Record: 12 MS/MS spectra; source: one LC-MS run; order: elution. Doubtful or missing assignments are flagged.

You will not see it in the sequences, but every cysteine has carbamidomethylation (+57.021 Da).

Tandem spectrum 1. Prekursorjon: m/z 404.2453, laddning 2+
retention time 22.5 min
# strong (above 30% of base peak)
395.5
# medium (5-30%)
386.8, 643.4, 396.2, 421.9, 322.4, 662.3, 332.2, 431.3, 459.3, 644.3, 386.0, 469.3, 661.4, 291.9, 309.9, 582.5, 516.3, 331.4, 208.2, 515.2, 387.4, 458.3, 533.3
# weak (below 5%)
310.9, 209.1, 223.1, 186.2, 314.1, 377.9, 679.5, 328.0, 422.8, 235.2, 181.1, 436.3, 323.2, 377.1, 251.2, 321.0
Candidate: QPLHGKK
Certainty: 95%
Could also be: none in contention
Share of listed intensity explained: 56%
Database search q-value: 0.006
Taxon: Pogona vitticeps
Peak identities:
  208.2 b2-H2O+
  235.2 y4++
  291.9 y5++
  332.2 y3+
  395.5 precursor-H2O++
  458.3 b4-H2O+
  459.3 b4-NH3+
  469.3 y4+
  515.2 b5-H2O+
  516.3 b5-NH3+
  533.3 b5+
  582.5 y5+
  643.4 b6-H2O+
  661.4 b6+
  662.3 y6-NH3+
  679.5 y6+

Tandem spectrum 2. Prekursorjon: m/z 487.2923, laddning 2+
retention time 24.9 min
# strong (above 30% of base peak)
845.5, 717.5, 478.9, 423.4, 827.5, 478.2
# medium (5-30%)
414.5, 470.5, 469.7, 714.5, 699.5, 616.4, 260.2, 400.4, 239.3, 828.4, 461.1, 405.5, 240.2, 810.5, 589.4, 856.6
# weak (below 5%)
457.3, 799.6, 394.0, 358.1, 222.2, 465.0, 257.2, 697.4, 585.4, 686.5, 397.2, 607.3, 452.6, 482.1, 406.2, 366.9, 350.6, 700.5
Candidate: KQTARELK
Certainty: 95%
Could also be: none in contention
Share of listed intensity explained: 66%
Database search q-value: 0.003
Taxon: Pogona vitticeps
Peak identities:
  239.3 b2-H2O+
  257.2 b2+
  260.2 y2+
  414.5 b7++ or y7-H2O++
  423.4 y7++
  478.2 precursor-H2O++
  585.4 b5+
  616.4 y5+
  686.5 a6+
  697.4 b6-NH3+
  699.5 y6-H2O+
  700.5 y6-H2O+ M+1
  714.5 b6+
  717.5 y6+
  799.6 a7+
  810.5 b7-NH3+
  827.5 b7+
  845.5 y7+

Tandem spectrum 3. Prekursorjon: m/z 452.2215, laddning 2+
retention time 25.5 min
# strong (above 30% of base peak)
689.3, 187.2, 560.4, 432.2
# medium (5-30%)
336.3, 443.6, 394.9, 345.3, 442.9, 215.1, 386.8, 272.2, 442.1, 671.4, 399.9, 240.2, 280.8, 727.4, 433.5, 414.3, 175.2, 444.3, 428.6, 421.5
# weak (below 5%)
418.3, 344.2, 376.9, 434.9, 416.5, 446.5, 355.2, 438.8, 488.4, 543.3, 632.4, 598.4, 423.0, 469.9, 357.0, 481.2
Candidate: no peptide assigned

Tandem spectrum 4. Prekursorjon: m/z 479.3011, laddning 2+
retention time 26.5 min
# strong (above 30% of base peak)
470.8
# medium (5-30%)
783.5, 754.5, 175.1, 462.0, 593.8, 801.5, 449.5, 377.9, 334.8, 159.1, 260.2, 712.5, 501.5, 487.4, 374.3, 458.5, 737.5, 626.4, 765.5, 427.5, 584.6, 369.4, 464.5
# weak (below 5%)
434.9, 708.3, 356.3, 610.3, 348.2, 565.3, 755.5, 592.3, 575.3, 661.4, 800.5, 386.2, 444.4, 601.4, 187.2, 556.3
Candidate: SVQRIKAR
Certainty: 65%
Could also be: none in contention
Peak identities:
  159.1 a2+
  175.1 y1+
  187.2 b2+
  356.3 y3-H2O+
  374.3 y3+
  386.2 y6++
  487.4 y4+
  556.3 a5+
  626.4 y5-NH3+
  712.5 b6+
  754.5 y6-NH3+
  765.5 b7-H2O+
  783.5 b7+

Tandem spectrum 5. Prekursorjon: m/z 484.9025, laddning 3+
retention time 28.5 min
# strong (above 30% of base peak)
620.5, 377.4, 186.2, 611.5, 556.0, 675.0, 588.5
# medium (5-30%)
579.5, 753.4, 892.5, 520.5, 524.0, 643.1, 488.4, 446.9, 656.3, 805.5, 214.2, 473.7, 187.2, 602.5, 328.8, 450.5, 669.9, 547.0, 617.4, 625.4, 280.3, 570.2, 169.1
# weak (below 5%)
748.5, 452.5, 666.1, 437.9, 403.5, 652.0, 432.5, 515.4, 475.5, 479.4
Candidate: NVEAM[+15.9949]SGMEGRKK
Certainty: 99%
Could also be: none in contention
Share of listed intensity explained: 50%
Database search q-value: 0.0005
Taxon: Pogona vitticeps
Peak identities:
  186.2 a2+
  214.2 b2+
  403.5 y7++
  437.9 y8-H2O++
  446.9 y8++
  488.4 y4+
  520.5 y9++
  556.0 y10++
  611.5 y11-H2O++
  617.4 y5+
  620.5 y11++
  669.9 y12++
  748.5 y6+
  805.5 y7+
  892.5 y8+

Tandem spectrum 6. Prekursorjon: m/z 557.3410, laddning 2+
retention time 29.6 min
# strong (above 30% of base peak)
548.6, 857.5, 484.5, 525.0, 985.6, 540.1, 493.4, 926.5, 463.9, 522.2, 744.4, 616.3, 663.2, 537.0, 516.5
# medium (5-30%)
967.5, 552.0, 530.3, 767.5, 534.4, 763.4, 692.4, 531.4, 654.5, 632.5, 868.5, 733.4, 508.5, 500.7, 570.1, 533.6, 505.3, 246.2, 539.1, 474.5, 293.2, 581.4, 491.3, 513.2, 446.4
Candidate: KQIQKLEAR
Certainty: 35%
Could also be: KQLQKLEAR [35%]
The sequence fits with Ile and with Leu.
Peak identities for the first candidate:
  246.2 y2+
  493.4 y8++
  548.6 precursor-H2O++
  616.3 y5+
  744.4 y6+
  857.5 y7+
  868.5 b7+
  967.5 y8-H2O+
  985.6 y8+

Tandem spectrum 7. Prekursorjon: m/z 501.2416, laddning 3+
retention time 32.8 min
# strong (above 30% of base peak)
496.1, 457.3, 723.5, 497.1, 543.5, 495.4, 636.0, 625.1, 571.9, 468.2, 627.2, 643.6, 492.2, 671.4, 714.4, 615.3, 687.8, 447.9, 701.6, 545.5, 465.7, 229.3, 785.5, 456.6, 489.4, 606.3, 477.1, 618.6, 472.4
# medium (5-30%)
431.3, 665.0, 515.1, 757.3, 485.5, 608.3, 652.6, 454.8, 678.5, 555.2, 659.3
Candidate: CAQYKKDGADFAK
Certainty: 75%
Could also be: none in contention
Peak identities:
  447.9 b7++
  495.4 precursor-H2O+++
  571.9 y10++
  608.3 y6+
  636.0 y11++
  671.4 y12++
  678.5 b12++
  723.5 y7+

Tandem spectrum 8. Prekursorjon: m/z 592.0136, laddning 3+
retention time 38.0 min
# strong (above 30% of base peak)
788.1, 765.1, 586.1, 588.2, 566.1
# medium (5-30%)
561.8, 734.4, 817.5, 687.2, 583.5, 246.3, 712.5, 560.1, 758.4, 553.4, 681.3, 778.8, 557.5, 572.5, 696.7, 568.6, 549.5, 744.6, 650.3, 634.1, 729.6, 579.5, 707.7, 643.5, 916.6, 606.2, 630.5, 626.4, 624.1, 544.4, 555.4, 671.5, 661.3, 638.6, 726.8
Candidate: no reliable match

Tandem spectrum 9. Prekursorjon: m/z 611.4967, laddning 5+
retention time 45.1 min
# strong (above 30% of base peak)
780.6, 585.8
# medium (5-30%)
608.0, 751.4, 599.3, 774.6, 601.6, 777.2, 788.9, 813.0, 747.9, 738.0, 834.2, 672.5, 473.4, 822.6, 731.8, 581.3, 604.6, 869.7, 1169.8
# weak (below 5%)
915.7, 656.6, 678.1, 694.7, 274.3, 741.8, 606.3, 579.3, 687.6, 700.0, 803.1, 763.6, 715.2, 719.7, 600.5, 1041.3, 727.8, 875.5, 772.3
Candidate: QSGASDAVPCNHWSEGGRGSVELAQAVRK
Certainty: 90%
Could also be: none in contention
Share of listed intensity explained: 31%
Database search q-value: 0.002
Taxon: Pogona vitticeps
Peak identities:
  473.4 y4+
  599.3 b7-H2O+
  600.5 b7-H2O+ M+1
  601.6 y5+
  608.0 precursor-H2O^5
  656.6 y18+++
  672.5 y6+
  747.9 y20+++
  751.4 b22-H2O+++ or b22-NH3+++
  788.9 b23-H2O+++
  822.6 y16++
  915.7 y17++
  1041.3 y19++
  1169.8 y21++

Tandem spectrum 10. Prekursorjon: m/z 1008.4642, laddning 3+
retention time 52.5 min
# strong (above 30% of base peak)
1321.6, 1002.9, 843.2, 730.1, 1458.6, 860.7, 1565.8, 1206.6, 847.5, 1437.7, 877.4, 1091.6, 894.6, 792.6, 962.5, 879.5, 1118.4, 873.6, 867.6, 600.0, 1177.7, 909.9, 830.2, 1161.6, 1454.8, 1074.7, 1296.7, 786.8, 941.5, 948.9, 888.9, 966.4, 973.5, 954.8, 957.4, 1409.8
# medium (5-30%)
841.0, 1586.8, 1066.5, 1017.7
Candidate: CIDIRLETCYLKHDDEDCTSPIGGR
Certainty: 90%
Could also be: none in contention
Share of listed intensity explained: 38%
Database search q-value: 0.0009
Taxon: Pogona vitticeps
Peak identities:
  730.1 y13++
  847.5 y8+
  909.9 b14++
  962.5 y9+
  1091.6 y10+
  1161.6 b9+
  1206.6 y11+
  1321.6 y12+
  1437.7 b11+
  1458.6 y13+
  1565.8 b12+
  1586.8 y14+

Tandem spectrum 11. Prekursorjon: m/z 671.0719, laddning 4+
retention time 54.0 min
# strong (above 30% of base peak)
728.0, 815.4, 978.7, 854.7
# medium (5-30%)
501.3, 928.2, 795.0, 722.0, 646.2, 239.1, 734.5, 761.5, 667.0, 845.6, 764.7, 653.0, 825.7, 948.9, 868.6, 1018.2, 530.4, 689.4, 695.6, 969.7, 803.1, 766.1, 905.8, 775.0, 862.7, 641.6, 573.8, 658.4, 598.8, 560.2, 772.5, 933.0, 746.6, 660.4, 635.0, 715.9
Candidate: THFDPKTFGEGESECGIRPLFEK
Certainty: 99%
Could also be: none in contention
Share of listed intensity explained: 59%
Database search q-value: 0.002
Taxon: Pogona vitticeps
Peak identities:
  239.1 b2+
  501.3 b4+
  560.2 y9++
  653.0 y17+++
  695.6 y18+++
  728.0 y19+++
  761.5 y13++
  766.1 y20+++
  772.5 y6-NH3+
  803.1 b21+++
  815.4 y21+++
  825.7 y14++
  854.7 y15++
  928.2 y16++
  978.7 y17++

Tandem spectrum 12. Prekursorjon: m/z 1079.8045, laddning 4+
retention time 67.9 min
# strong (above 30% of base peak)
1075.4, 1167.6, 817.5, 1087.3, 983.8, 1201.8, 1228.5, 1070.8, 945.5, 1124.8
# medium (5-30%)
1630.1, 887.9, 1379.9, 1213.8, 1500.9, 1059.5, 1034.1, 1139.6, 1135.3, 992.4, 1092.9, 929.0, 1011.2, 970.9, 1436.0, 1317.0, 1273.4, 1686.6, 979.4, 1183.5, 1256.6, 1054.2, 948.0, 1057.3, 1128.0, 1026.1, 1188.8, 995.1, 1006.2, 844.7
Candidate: unassigned

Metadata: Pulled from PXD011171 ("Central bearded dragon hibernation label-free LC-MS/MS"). The sample under study is from Pogona vitticeps. Tissue homogenized in RIPA buffer with protease inhibitors, trypsin digestion, nanoLC C18 60 min gradient, Orbitrap Fusion Lumos positive DDA, HCD with ion-trap MS2, label-free quantification, Mascot search. Protein digestion was performed with trypsin. MS/MS acquired on Orbitrap Fusion Lumos. MS2 resolution: low (0.5 m/z tolerance).